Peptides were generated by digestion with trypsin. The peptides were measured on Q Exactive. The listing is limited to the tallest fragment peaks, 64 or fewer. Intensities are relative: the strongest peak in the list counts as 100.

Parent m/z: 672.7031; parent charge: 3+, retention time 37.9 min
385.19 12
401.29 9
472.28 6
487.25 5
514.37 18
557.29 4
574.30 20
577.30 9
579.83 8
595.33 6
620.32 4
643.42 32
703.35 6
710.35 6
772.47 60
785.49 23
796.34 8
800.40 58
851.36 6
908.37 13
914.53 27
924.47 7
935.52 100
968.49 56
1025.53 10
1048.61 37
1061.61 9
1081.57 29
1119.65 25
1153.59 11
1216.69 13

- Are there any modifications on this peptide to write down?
  No reportable modification.

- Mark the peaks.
  401.29 = y3, 514.37 = y4, 574.30 = b5, 643.42 = y5, 772.47 = y6, 800.40 = b7, 935.52 = y7, 968.49 = b9, 1048.61 = y8, 1081.57 = b10, 1119.65 = y9, 1216.69 = y10

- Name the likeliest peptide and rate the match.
  KPNFSPEPALYEEILLR, 99%